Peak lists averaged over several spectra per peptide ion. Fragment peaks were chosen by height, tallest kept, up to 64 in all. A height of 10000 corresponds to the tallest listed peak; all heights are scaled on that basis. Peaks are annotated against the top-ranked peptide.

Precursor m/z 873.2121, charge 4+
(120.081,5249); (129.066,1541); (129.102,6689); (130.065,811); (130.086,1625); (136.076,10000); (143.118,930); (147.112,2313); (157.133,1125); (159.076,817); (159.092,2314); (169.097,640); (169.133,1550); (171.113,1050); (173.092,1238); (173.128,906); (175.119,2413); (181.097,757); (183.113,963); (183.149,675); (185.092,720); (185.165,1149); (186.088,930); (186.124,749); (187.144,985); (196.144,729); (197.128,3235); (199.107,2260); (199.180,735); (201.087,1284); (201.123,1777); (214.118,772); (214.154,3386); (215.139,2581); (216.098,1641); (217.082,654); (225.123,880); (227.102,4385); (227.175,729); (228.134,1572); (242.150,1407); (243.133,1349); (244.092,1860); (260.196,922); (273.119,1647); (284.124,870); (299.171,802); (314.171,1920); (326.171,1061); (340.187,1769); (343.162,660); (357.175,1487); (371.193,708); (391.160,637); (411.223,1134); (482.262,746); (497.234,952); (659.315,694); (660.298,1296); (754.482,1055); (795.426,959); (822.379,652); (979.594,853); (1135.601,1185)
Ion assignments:
  120.081 imm. F
  129.102 y1-H2O
  130.086 y1-NH3
  136.076 imm. Y
  147.112 y1
  187.144 y3(2+)
  214.154 a2
  225.123 b2-NH3
  242.150 b2
  260.196 y2
  273.119 internal TGN
  299.171 internal NAL
  314.171 internal ELA
  326.171 b3-NH3
  340.187 internal PEL
  343.162 internal VEN
  371.193 internal AALN(deam)
  391.160 internal ENF
  411.223 internal PELA
  482.262 internal PELAA
  497.234 b5-NH3
  659.315 b6-H2O
  660.298 b6-NH3
  754.482 y7
  822.379 b7-H2O
  979.594 y9
Best hit: QITGNYYPELAALN(deam)VENFKTDKPQPVNALLK 30%; or QITGNYYPELAALNVEN(deam)FKTDKPQPVNALLK 30%
Same sequence; the site is what is uncertain.

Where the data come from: The sample analysed here came from Escherichia coli. The fragments were produced by HCD.